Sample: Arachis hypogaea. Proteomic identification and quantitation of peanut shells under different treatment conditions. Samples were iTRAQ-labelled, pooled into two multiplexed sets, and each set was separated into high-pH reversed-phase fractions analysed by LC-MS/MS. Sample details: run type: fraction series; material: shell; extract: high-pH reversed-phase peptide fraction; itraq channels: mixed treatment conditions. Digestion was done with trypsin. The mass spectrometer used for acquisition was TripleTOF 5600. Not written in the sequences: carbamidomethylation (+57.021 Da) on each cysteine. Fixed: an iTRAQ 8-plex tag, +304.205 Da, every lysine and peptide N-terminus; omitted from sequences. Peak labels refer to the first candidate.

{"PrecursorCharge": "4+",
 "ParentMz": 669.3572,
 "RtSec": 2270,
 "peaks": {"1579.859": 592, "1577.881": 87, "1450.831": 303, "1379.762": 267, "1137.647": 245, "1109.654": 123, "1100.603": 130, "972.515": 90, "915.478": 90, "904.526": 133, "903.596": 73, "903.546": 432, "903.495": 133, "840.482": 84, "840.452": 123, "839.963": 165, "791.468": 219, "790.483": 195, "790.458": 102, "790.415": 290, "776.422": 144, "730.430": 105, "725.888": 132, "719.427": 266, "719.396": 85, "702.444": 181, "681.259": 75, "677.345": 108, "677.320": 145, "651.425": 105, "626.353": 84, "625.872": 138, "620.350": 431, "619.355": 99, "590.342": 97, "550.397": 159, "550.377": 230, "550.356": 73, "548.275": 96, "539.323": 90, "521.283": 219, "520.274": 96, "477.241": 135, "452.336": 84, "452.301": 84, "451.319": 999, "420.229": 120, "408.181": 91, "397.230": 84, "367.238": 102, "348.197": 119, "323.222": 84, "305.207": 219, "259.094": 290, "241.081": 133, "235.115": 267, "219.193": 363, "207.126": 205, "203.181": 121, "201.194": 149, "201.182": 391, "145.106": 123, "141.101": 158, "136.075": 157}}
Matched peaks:
451.319 y1 +K
550.377 y2 +V
651.425 y3 +T
521.283 b2 +SE
620.350 b3 +V
719.427 b4 +V
790.458 b5 +A
903.546 b6 +L
1137.647 b8 +PH
625.872 b9++ +L
1379.762 b10 +E
1450.831 b11 +A
1579.859 b12 +E
790.415 b12++
839.963 b13++ +V
1109.654 a8
477.241 internal-PHLE
677.320 internal-PHLEAE
Suggested sequence: SEVVALPHLEAEVEESTVK (prob. 0.99)
Calculated mass: 2673.4686 Da
Mass error: -25.7 ppm
Share of listed intensity explained: 45%
Bonds covered: 14 of 18
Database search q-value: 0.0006
Observed mass: 2673.400 Da
Residues whose order the peaks leave open: S1-E2, P7-H8, E14-S16